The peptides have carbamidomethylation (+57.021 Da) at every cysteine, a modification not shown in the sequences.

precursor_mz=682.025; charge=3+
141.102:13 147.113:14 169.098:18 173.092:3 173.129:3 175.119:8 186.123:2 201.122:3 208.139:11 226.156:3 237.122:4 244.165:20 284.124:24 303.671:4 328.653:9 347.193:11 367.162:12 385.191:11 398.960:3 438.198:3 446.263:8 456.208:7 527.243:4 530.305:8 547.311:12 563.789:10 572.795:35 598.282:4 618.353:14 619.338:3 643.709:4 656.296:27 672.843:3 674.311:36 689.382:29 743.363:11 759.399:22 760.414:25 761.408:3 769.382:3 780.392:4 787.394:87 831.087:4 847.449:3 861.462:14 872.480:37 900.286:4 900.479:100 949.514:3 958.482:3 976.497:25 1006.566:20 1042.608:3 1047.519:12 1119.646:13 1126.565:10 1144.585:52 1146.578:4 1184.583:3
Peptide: RDTEATLLPADTAAATVAEK (prob. 0.99)
PTMs: none
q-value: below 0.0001
Order taken from the database: R1-T6, P9-A10, A18-E19
Interpreted peaks:
y1 147.113
y3 347.193
y4 446.263
y5 547.311
y6 618.353
y7 689.382
y8 760.414
y9 861.462
y10 976.497
y12 1144.585
y12^2 572.795
b6 674.311
b7 787.394
b8 900.479
y10-18 958.482
y12-18 1126.565
y12-18^2 563.789
b6-18 656.296
b6-18^2 328.653
b7-18 769.382
b7-18^2 385.191
a7 759.399
a8 872.480
int(PA-28) 141.102
int(PA) 169.098
int(AT) 173.092
int(TV-28) 173.129
int(TV) 201.122
int(PAD) 284.124
int(PADTA) 456.208
int(PADTAA) 527.243

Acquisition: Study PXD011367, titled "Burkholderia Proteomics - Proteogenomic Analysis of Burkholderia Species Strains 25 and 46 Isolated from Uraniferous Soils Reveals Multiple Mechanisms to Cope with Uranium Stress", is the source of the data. Sample from Burkholderia sp. H5.7(2011). Conditions of this sample: strain: SRS-46; genome: SAMN08567954; material: cells; treatment: uranyl nitrate; dose: 1000 µM uranium; time: 1 day; medium: 4 M medium with 0.04% yeast extract. Digestion protease: trypsin. Spectra were acquired on Q Exactive.